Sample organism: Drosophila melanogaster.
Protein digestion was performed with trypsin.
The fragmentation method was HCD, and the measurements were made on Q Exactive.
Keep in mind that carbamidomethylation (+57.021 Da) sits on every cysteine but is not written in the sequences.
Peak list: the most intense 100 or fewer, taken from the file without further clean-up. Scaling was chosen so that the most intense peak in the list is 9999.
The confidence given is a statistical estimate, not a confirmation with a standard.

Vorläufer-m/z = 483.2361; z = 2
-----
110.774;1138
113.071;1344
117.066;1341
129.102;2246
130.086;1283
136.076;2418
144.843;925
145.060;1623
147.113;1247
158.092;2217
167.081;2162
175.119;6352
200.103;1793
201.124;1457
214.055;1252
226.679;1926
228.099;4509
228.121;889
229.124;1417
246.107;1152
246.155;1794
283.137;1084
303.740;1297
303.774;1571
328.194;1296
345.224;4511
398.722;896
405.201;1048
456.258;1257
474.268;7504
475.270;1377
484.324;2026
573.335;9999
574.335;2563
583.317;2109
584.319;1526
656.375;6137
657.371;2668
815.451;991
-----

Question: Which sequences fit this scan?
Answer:
#1 SGTM(+15.99)VEVAR	90%

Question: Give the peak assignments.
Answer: 117.066 [a2], 145.060 [b2], 158.092 [y1-17], 175.119 [y1], 228.099 [b3-18], 229.124 [y4-17(2+)], 246.107 [b3], 246.155 [y2], 328.194 [y3-17], 345.224 [y3], 456.258 [y4-18], 474.268 [y4], 475.270 [y4+i], 573.335 [y5], 574.335 [y5+i], 656.375 [y6-64]

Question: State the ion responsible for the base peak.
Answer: Peak at m/z 573.335, assigned y5: the last 5 residues (VEVAR), charge 1+.

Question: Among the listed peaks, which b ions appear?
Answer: b2 and b3.

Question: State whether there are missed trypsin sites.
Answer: The peptide contains none.